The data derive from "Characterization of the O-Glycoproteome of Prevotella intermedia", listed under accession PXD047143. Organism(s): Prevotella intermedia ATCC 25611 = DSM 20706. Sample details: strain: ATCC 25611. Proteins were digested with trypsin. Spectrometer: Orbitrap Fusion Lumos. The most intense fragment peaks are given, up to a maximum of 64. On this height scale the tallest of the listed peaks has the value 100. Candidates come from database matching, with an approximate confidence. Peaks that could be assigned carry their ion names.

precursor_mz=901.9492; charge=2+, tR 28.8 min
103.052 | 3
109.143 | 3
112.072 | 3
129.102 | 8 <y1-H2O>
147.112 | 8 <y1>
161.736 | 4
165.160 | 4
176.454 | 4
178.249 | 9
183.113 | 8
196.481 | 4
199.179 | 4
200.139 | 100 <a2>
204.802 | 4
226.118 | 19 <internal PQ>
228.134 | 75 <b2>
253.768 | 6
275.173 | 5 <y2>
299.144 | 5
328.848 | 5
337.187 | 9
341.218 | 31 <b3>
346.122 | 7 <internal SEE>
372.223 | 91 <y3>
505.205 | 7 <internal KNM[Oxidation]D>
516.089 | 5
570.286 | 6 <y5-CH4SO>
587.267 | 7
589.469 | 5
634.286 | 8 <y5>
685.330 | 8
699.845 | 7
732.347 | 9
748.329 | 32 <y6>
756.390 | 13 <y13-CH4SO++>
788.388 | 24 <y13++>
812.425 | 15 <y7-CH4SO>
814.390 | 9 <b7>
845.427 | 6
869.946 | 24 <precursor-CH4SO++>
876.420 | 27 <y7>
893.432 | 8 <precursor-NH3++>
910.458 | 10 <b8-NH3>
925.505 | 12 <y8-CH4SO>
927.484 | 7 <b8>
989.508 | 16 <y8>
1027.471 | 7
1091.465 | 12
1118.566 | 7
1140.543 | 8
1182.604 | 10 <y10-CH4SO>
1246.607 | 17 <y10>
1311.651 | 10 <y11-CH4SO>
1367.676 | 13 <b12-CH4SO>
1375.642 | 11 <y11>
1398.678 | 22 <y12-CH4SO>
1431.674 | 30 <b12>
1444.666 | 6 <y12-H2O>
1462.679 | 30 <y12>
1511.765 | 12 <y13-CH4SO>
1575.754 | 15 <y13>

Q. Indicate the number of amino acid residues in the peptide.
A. Peptide length = 15 residues.

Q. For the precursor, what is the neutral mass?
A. 1801.884 Da, calculated as (m/z − 1.00728) × 2.

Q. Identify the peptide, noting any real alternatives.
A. NILSEEQLKNM[Oxidation]DPQK
Chance of being right: 99%

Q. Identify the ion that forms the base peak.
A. m/z: 200.139 | Ion: a2 | Description: the first 2 residues (NI), charge 1+, minus CO

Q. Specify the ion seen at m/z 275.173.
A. The peak at m/z 275.173 belongs to y2, i.e. the last 2 residues (QK), charge 1+.